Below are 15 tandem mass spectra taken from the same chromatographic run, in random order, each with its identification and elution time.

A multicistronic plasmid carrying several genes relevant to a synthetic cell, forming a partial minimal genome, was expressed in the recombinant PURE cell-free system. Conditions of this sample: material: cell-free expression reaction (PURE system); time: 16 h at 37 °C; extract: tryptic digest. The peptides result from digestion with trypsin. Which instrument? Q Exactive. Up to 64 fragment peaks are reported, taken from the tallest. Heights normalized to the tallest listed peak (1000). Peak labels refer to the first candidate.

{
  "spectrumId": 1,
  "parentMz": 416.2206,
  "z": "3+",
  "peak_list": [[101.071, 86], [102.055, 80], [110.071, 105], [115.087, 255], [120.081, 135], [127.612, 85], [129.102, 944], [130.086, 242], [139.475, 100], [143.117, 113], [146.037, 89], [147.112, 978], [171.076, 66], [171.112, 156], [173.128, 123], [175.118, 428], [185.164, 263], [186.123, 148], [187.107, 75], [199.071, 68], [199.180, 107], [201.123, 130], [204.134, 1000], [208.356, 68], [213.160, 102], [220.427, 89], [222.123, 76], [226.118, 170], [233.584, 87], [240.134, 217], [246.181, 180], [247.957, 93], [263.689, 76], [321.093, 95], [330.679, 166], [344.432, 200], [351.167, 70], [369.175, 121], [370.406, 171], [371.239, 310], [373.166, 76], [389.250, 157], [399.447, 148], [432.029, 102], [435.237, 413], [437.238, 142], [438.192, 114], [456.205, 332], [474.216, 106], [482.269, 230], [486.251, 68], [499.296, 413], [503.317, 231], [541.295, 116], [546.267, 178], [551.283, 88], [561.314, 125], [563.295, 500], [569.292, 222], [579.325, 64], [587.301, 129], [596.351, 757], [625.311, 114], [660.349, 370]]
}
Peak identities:
101.071 Imm-Q
102.055 a1+
175.118 y1+
240.134 b2-H2O+
330.679 y5++
369.175 b3-H2O+
371.239 y3-CH4SO+
435.237 y3+
456.205 b4-H2O+
474.216 b4+
486.251 y8-H2O++
499.296 y4-CH4SO+
546.267 y4-NH3+
563.295 y4+
569.292 b5-H2O+
587.301 b5+
596.351 y5-CH4SO+
660.349 y5+
First choice: EKESLPQM(+15.99)LR
Estimated confidence: 99%
Alternatives: none in contention
tR = 52.9 min

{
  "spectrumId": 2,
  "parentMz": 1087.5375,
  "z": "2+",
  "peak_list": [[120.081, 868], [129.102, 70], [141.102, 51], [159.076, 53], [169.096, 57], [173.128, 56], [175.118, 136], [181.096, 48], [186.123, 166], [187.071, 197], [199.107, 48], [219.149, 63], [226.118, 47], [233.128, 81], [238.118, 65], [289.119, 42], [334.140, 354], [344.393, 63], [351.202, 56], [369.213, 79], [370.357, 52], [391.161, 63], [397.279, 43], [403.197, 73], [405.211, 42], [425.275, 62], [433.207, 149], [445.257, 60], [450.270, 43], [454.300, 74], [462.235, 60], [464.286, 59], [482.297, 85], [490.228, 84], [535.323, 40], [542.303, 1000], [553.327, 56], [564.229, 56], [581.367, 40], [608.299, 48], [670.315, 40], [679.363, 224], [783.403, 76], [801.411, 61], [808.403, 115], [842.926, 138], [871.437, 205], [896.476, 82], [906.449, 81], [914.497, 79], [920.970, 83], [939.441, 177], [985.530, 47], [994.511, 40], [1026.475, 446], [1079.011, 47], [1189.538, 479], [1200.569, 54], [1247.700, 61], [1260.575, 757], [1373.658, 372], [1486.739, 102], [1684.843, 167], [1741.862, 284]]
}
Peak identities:
120.081 Imm-F
159.076 a2+
175.118 y1+
181.096 internal PT-H2O
187.071 b2+
199.107 internal PT
226.118 internal PGA
334.140 b3+
369.213 internal GPTL
405.211 a4+
425.275 internal PTLI
433.207 b4+
462.235 a5+
490.228 b5+
542.303 y6+
670.315 b7-H2O+
679.363 y7+
783.403 b8-H2O+
801.411 b8+
808.403 y8+
842.926 y16++
871.437 y17++
914.497 b9+
920.970 y18++
939.441 y9+
985.530 b10+
994.511 y19++
1026.475 y10+
1189.538 y11+
1260.575 y12+
1373.658 y13+
1486.739 y14+
1684.843 y16+
1741.862 y17+
First choice: DAFVGPTLIAYSMEHPGAAAR
Estimated confidence: 99%
Alternatives: none in contention
tR = 105.2 min

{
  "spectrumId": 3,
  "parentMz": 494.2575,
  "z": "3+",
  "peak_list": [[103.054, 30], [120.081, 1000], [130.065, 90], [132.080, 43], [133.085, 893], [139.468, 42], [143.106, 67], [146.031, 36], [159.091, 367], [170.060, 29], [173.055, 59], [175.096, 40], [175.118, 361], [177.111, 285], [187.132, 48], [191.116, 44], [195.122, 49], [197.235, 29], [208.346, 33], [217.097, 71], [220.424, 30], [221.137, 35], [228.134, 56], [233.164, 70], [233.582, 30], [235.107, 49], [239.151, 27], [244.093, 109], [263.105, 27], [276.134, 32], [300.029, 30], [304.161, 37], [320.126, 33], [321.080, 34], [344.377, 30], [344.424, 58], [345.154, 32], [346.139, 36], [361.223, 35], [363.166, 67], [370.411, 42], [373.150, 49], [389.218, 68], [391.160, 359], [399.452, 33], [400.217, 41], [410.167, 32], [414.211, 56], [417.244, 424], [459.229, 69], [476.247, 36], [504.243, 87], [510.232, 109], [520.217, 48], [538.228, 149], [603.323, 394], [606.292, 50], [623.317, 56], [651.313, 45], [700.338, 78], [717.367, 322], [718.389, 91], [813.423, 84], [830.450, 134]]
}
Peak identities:
120.081 Imm-F
159.091 Imm-W
173.055 internal DG
175.118 y1+
228.134 internal IN
235.107 a2+
244.093 internal DGA
263.105 b2+
276.134 internal GAF
304.161 y2+
320.126 b3+
363.166 a4+
373.150 b4-H2O+
389.218 internal GAFI
391.160 b4+
400.217 y3-NH3+
414.211 internal INW
417.244 y3+
510.232 a5+
520.217 b5-H2O+
538.228 b5+
603.323 y4+
623.317 a6+
651.313 b6+
700.338 y5-NH3+
717.367 y5+
813.423 y6-NH3+
830.450 y6+
First choice: FDGAFIINWLER
Estimated confidence: 99%
Alternatives: none in contention
tR = 115.9 min

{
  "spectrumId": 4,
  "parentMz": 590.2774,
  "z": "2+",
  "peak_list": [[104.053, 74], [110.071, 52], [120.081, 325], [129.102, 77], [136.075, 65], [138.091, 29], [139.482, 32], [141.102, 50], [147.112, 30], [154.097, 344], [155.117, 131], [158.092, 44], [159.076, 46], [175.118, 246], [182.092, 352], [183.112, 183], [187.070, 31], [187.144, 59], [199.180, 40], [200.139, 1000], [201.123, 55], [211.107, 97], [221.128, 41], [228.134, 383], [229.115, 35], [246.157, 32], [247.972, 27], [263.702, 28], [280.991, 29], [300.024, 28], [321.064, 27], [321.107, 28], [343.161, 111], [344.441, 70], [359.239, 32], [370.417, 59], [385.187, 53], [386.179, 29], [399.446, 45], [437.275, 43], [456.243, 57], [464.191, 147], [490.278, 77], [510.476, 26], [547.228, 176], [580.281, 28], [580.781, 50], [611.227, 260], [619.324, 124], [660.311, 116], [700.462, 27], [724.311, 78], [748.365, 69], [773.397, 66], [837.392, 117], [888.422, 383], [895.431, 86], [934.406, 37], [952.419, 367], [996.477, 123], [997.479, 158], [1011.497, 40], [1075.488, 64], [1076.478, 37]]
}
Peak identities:
104.053 Imm-M
158.092 y1-NH3+
175.118 y1+
200.139 a2+
211.107 b2-NH3+
228.134 b2+
343.161 b3+
456.243 b4+
464.191 y4+
547.228 y5-CH4SO+
611.227 y5+
660.311 y6-CH4SO+
724.311 y6+
773.397 y7-CH4SO+
837.392 y7+
888.422 y8-CH4SO+
934.406 y8-H2O+
952.419 y8+
First choice: NLDLIM(+15.99)GCER
Estimated confidence: 99%
Alternatives: none in contention
tR = 88.0 min

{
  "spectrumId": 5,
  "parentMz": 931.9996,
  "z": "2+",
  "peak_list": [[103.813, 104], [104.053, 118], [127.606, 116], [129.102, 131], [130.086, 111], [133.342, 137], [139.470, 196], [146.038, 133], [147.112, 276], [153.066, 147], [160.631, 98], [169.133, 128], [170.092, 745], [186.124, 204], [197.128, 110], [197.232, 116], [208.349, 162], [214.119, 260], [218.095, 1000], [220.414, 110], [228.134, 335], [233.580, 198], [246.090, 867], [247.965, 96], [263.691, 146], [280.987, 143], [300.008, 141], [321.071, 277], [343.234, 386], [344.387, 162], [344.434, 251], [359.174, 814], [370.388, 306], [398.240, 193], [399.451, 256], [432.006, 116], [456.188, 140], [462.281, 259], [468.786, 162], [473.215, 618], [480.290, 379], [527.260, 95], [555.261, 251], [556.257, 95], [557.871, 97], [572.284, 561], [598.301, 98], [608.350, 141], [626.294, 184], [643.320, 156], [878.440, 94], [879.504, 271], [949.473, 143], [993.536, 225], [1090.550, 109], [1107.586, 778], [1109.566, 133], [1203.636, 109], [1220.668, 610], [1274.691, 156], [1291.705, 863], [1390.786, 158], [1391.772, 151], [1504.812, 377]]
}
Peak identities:
104.053 Imm-M
129.102 y1-H2O+
130.086 y1-NH3+
147.112 y1+
169.133 internal PV-CO
186.124 internal NV-CO
197.128 internal PV
214.119 internal NV
218.095 a2+
228.134 internal IN
246.090 b2+
343.234 y3+
359.174 b3+
398.240 internal INVA
456.188 b4-NH3+
462.281 y4-H2O+
473.215 b4+
480.290 y4+
555.261 b5-NH3+
572.284 b5+
608.350 y5+
626.294 b6-NH3+
643.320 b6+
879.504 y8+
993.536 y9+
1090.550 y10-NH3+
1107.586 y10+
1203.636 y11-NH3+
1220.668 y11+
1274.691 y12-NH3+
1291.705 y12+
1390.786 y13+
1504.812 y14+
First choice: NMINVALNNGTLQHPVK
Estimated confidence: 99%
Alternatives: none in contention
tR = 90.2 min

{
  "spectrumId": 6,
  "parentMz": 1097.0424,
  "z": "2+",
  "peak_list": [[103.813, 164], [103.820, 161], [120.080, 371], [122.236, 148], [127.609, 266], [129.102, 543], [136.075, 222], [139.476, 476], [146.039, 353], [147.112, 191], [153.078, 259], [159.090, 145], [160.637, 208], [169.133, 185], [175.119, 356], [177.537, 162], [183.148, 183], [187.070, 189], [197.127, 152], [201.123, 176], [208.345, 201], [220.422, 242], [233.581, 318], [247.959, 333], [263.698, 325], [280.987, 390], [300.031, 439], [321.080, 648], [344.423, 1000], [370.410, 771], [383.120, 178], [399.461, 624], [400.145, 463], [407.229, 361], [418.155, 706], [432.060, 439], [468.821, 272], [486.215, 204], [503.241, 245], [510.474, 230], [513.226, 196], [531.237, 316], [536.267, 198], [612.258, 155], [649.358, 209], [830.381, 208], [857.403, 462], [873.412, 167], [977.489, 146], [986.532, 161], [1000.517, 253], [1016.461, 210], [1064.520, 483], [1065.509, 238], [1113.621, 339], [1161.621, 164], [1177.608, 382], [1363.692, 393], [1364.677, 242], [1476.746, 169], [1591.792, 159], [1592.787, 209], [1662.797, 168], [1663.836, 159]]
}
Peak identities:
129.102 y1-H2O+
147.112 y1+
159.090 Imm-W
400.145 b5-H2O+
407.229 y3+
418.155 b5+
503.241 a6+
513.226 b6-H2O+
531.237 b6+
536.267 y4+
649.358 y5+
830.381 b9+
977.489 y8+
1000.517 y9-CH4SO+
1016.461 b10+
1064.520 y9+
1177.608 y10+
1363.692 y11+
1591.792 y13+
1592.787 y13+ iso1
First choice: SSGGEIADLWLSNVDLELM(+15.99)K
Estimated confidence: 99%
Alternatives: none in contention
tR = 115.3 min

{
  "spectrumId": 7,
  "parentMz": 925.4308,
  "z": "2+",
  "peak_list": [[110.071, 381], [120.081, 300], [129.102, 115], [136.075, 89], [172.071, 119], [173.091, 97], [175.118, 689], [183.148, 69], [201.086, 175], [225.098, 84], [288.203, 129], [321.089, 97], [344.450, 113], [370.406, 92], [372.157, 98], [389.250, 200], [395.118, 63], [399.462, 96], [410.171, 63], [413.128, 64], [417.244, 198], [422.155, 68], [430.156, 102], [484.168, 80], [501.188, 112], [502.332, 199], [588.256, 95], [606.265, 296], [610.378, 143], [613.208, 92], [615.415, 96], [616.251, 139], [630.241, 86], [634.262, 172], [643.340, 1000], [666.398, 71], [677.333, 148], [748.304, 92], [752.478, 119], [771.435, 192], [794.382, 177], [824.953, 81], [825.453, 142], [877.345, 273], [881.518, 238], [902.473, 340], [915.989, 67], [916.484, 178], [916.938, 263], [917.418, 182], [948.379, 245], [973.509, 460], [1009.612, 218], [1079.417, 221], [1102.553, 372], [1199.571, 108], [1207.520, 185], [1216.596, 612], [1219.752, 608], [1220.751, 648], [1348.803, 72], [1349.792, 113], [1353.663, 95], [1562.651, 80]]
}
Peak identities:
110.071 Imm-H
120.081 Imm-F
173.091 internal EA-CO
175.118 y1+
201.086 internal EA
225.098 internal SH
288.203 y2+
410.171 b3+
417.244 y3+
606.265 a5+
616.251 b5-H2O+
634.262 b5+
643.340 y5+
677.333 y11++
748.304 b6+
771.435 y6+
794.382 y13++
877.345 b7+
902.473 y7+
948.379 b8+
973.509 y8+
1079.417 b9+
1102.553 y9+
1199.571 y10-NH3+
1207.520 b10+
1216.596 y10+
1353.663 y11+
1562.651 b13+
First choice: FDFSHNEAMKPEEIR
Estimated confidence: 99%
Alternatives: none in contention
tR = 72.7 min

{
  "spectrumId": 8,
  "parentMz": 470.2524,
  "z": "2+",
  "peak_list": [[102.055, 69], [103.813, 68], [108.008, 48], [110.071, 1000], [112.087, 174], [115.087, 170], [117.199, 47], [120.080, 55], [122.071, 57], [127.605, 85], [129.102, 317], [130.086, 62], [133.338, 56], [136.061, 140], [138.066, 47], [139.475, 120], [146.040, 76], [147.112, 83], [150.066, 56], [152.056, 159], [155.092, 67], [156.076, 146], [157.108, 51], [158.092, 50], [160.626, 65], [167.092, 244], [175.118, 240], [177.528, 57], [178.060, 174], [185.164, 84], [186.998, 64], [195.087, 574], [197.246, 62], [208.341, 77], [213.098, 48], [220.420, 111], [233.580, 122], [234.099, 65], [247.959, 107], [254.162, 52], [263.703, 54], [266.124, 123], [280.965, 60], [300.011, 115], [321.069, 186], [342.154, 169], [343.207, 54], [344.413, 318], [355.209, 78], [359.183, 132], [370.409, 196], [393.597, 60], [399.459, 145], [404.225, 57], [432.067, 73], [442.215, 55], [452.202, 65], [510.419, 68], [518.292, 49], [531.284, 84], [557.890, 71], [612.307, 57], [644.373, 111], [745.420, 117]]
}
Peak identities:
102.055 Imm-E
110.071 Imm-H
112.087 Imm-R-NH3
157.108 y1-H2O+
158.092 y1-NH3+
167.092 a2+
175.118 y1+
195.087 b2+
531.284 y4+
644.373 y5+
745.420 y6+
First choice: GHTIQEVR
Estimated confidence: 99%
Alternatives: none in contention
tR = 26.6 min

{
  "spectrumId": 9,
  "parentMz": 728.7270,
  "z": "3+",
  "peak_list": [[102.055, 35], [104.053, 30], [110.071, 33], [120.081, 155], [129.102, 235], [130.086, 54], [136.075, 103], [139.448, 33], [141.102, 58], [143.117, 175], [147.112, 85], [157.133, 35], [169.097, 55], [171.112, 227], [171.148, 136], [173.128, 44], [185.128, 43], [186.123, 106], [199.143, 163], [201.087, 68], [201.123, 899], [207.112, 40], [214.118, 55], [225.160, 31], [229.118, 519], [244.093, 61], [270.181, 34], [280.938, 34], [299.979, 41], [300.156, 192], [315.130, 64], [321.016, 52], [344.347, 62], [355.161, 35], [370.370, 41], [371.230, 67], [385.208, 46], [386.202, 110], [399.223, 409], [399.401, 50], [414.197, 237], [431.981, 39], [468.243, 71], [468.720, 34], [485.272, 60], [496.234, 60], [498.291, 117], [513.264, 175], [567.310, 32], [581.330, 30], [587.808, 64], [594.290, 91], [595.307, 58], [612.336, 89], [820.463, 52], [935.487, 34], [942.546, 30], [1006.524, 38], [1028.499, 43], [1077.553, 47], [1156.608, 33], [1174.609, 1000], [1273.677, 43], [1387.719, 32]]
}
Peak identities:
102.055 Imm-E
129.102 y1-H2O+
130.086 y1-NH3+
141.102 internal PA-CO
143.117 internal AV-CO
147.112 y1+
157.133 internal IA-CO
169.097 internal PA
171.112 internal AV
171.148 internal VV-CO
185.128 internal IA
186.123 internal NV-CO
199.143 internal VV
201.087 internal AE
201.123 a2+
214.118 internal NV
229.118 b2+
244.093 internal EN
270.181 internal AVV
300.156 b3+
315.130 internal AEN
355.161 internal PAAD
371.230 a4+
399.223 b4+
414.197 internal VAEN
468.243 y8++
498.291 b5+
581.330 internal PAADIL
587.808 y11++
594.290 y5+
820.463 y7+
935.487 y8+
1006.524 y9+
1077.553 y10+
1156.608 y11-H2O+
1174.609 y11+
1273.677 y12+
1387.719 y13+
First choice: DIAVVVAENVPAADILSECKK
Estimated confidence: 99%
Alternatives: none in contention
tR = 106.4 min

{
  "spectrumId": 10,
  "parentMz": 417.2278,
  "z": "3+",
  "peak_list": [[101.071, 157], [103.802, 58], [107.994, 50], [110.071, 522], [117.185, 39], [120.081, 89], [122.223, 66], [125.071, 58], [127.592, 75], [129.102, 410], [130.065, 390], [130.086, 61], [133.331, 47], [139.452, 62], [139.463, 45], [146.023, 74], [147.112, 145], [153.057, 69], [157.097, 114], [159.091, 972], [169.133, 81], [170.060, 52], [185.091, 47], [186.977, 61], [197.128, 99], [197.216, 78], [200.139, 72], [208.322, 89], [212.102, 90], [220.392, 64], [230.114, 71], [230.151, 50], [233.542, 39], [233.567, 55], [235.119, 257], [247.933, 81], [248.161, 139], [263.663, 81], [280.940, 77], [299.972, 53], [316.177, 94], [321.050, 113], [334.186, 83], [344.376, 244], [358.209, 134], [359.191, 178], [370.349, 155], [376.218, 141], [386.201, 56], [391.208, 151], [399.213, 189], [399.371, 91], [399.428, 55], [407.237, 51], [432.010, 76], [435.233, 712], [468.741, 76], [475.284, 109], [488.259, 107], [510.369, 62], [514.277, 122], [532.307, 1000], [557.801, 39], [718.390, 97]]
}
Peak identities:
101.071 Imm-Q
110.071 Imm-H
129.102 y1-H2O+
130.086 y1-NH3+
147.112 y1+
157.097 internal GV
159.091 Imm-W
169.133 internal PV-CO
197.128 internal PV
212.102 internal QT-H2O
230.114 internal QT
230.151 y2-H2O+
235.119 b2+
248.161 y2+
316.177 b3-H2O+
334.186 b3+
358.209 y3-H2O+
359.191 y3-NH3+
376.218 y3+
386.201 internal GVQT
399.213 y7-H2O++
407.237 a4+
435.233 b4+
475.284 y4+
514.277 b5-H2O+
532.307 y5+
718.390 y6+
First choice: HPVTPWGVQTK
Estimated confidence: 99%
Alternatives: none in contention
tR = 58.9 min

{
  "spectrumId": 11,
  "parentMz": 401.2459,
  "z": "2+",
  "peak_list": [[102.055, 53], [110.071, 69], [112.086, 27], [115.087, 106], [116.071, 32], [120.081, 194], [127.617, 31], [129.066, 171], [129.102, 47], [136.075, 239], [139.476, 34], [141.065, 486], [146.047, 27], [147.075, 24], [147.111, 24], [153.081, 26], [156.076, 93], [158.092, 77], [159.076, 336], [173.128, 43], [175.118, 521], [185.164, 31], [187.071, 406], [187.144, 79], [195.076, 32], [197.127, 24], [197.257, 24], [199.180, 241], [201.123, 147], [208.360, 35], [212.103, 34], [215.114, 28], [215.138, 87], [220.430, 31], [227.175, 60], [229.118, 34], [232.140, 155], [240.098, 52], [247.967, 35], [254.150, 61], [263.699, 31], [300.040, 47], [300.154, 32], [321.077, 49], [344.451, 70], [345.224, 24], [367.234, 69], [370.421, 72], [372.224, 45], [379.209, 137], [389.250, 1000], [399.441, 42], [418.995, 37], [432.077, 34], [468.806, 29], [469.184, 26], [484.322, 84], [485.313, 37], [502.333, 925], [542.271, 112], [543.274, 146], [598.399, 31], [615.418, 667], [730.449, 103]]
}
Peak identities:
112.086 Imm-R-NH3
158.092 y1-NH3+
159.076 a2+
175.118 y1+
187.071 b2+
187.144 internal LT-CO
197.127 internal LT-H2O
199.180 internal LL-CO
201.123 internal DL-CO
215.138 internal LT
227.175 internal LL
229.118 internal DL
300.154 b3+
372.224 y3-NH3+
389.250 y3+
484.322 y4-H2O+
485.313 y4-NH3+
502.333 y4+
615.418 y5+
730.449 y6+
First choice: ADLLTLR
Estimated confidence: 99%
Alternatives: none in contention
tR = 81.5 min

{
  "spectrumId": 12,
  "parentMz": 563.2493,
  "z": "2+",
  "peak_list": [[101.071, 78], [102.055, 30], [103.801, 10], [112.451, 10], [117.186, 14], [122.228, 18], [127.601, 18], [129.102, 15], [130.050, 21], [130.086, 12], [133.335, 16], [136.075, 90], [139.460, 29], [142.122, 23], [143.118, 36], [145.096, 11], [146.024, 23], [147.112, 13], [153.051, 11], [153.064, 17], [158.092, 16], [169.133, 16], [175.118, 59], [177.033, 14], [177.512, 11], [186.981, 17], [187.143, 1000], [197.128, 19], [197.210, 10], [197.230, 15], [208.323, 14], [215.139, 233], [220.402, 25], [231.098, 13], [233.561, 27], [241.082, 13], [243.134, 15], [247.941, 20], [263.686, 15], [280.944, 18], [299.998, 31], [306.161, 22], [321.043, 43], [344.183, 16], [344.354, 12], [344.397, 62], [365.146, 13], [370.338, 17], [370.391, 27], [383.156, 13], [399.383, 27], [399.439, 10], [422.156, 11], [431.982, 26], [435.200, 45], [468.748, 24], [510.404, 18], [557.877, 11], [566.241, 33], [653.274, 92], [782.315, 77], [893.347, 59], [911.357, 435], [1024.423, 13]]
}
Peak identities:
102.055 Imm-E
158.092 y1-NH3+
175.118 y1+
187.143 a2+
197.128 b2-H2O+
215.139 b2+
243.134 internal LE
306.161 y2+
344.183 b3+
435.200 y3+
566.241 y4+
653.274 y5+
782.315 y6+
893.347 y7-H2O+
911.357 y7+
First choice: TLEESMEMR
Estimated confidence: 99%
Alternatives: none in contention
tR = 60.3 min

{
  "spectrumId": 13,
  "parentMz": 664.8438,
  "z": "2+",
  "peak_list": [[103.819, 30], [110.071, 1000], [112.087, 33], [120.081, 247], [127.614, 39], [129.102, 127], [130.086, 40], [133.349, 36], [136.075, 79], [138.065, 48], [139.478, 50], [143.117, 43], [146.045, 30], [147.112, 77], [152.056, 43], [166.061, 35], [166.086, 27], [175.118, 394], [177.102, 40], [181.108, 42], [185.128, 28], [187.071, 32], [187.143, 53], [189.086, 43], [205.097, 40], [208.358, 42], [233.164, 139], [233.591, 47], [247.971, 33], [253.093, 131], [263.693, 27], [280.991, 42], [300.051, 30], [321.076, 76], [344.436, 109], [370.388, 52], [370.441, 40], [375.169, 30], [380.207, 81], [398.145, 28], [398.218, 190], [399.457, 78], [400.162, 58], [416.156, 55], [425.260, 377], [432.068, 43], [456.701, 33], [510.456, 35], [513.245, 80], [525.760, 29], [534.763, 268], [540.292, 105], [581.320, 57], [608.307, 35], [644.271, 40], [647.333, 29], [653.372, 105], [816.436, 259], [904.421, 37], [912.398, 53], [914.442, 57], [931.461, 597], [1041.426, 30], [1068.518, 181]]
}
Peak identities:
110.071 Imm-H
112.087 Imm-R-NH3
120.081 Imm-F
136.075 Imm-Y
175.118 y1+
233.164 a2+
253.093 internal HD
380.207 b3-H2O+
398.218 b3+
400.162 internal FHD
416.156 internal HDY
425.260 y3+
513.245 b4+
525.760 y8-H2O++
534.763 y8++
540.292 y4+
653.372 y5+
816.436 y6+
904.421 b7+
914.442 y7-NH3+
931.461 y7+
1068.518 y8+
First choice: LFHDYLDLHR
Estimated confidence: 99%
Alternatives: none in contention
tR = 79.8 min

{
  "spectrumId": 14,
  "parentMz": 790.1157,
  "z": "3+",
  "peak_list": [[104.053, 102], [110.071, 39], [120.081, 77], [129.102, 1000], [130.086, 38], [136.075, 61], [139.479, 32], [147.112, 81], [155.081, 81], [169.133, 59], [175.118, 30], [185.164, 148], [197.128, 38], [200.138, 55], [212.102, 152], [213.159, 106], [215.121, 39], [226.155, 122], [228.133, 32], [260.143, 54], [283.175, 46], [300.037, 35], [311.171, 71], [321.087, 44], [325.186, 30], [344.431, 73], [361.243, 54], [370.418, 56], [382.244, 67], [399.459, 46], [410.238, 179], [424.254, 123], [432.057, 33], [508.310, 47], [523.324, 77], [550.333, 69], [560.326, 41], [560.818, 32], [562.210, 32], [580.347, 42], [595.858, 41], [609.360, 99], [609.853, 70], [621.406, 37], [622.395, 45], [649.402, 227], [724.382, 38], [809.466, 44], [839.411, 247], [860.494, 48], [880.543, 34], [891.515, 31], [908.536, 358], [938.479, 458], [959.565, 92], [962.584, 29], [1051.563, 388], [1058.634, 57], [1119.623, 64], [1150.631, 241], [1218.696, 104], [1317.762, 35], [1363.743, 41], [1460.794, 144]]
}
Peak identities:
104.053 Imm-M
120.081 Imm-F
129.102 y1-H2O+
130.086 y1-NH3+
147.112 y1+
155.081 internal PG
169.133 internal PV-CO
185.164 internal VL-CO
197.128 internal PV
200.138 internal VQ-CO
212.102 internal PGG
213.159 internal VL
226.155 internal KP
228.133 internal VQ
260.143 b2+
311.171 internal VPGG
325.186 internal PVQ
361.243 y3+
410.238 internal PGGVV
424.254 internal PVQV
508.310 y4+
523.324 internal PGGVVL
550.333 internal PKPVQ
609.360 y5+
609.853 b12++
649.402 internal PKPVQV
724.382 y6+
809.466 b7+
839.411 y7+
880.543 a8+
891.515 b8-NH3+
908.536 b8+
938.479 y8+
1051.563 y9+
1119.623 b11+
1150.631 y10+
1218.696 b12+
1317.762 b13+
1363.743 y13+
1460.794 y14+
First choice: MKPKPVQVPGGVVLVDDTFTIK
Estimated confidence: 99%
Alternatives: none in contention
tR = 100.3 min

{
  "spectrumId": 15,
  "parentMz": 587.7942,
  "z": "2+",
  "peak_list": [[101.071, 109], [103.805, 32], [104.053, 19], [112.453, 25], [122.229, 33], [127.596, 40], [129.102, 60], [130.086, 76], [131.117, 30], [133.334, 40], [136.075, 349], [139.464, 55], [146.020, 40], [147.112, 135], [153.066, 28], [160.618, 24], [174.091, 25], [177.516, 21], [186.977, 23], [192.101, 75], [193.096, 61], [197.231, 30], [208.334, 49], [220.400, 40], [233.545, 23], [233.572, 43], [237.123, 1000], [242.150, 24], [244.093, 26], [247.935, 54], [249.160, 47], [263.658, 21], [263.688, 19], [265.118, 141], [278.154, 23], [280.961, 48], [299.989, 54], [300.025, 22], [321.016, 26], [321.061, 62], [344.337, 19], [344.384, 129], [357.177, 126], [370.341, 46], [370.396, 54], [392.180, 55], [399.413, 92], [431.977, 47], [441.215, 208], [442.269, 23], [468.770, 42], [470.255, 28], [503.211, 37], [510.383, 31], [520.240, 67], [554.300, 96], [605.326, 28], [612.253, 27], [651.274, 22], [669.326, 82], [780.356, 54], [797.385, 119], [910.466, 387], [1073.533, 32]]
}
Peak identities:
101.071 Imm-Q
104.053 Imm-M
129.102 y1-H2O+
130.086 y1-NH3+
136.075 Imm-Y
147.112 y1+
237.123 a2+
242.150 internal IQ
244.093 internal QD
265.118 b2+
278.154 y2+
357.177 internal IQD
392.180 internal DIY
441.215 y3+
520.240 internal YIQD
554.300 y4+
669.326 y5+
780.356 y6-NH3+
797.385 y6+
910.466 y7+
1073.533 y8+
First choice: TYIQDIYMK
Estimated confidence: 99%
Alternatives: none in contention
tR = 85.2 min